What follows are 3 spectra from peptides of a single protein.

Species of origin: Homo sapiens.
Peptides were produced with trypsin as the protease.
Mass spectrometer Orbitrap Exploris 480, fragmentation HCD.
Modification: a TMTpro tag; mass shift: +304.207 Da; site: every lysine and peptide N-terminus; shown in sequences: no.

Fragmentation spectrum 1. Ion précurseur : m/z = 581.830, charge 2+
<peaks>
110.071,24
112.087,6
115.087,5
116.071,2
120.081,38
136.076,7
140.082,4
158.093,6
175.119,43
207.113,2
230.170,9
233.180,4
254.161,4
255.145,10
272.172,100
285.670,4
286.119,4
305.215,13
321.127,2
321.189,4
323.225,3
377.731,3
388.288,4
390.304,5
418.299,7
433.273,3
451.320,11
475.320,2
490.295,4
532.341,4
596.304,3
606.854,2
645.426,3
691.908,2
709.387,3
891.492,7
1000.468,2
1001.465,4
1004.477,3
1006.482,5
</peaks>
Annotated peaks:
ion	m/z
y1 +R	175.119
y2 +P	272.172
b1 +L	418.299
b2 +G	475.320
b3 +G	532.341
b4 +L	645.426
b6 +MD	891.492
y1-NH3	158.093
y2-H2O	254.161
y2-NH3	255.145
a1	390.304
imm R-NH3	112.087
tag ion	305.215
ID: LGGLMDPR
Conf.: near certain
Alternative assignments: -

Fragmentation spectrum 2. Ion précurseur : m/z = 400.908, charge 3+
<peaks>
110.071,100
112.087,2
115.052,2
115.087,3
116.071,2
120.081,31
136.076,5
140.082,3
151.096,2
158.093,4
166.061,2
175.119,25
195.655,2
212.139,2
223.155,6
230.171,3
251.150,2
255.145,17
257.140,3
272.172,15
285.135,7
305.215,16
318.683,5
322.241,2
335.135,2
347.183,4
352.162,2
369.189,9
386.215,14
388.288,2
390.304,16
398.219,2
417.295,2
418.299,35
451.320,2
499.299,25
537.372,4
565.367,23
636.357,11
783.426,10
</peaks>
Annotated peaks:
ion	m/z
y1 +R	175.119
y2 +P	272.172
y3 +N	386.215
y4 +I	499.299
y5 +H	636.357
y5++	318.683
y6 +F	783.426
b1 +I	418.299
b2 +F	565.367
y1-NH3	158.093
y2-NH3	255.145
y3-NH3	369.189
a1	390.304
a2	537.372
int(HI-CO)	223.155
int(HI)	251.150
int(FH-CO)	257.140
int(FH)	285.135
int(FHI)	398.219
imm H	110.071
imm R-NH3	112.087
imm F	120.081
tag ion	305.215
ID: IFHINPR
Conf.: near certain
Alternative assignments: -

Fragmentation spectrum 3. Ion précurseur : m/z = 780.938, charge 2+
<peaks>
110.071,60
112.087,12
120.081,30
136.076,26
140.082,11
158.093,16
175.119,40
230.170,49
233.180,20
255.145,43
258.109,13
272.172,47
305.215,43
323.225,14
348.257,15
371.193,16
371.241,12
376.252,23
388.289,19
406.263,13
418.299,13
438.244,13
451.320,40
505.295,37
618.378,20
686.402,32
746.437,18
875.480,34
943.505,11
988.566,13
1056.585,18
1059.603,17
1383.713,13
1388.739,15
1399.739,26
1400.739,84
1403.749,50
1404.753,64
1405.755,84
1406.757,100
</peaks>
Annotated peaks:
ion	m/z
y1 +R	175.119
y2 +P	272.172
y3 +V	371.241
y6 +LAM	686.402
y8 +QE	943.505
y9 +I	1056.585
b1 +A	376.252
b2 +E	505.295
b3 +I	618.378
b4 +Q	746.437
b5 +E	875.480
b6 +L	988.566
b7 +A	1059.603
y1-NH3	158.093
y2-NH3	255.145
a1	348.257
int(EIQ)	371.193
imm R-NH3	112.087
tag ion	305.215
ID: AEIQELAMVPR
Conf.: near certain
Alternative assignments: -

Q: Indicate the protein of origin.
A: DNA-directed RNA polymerase II subunit RPB1 (POLR2A, P24928).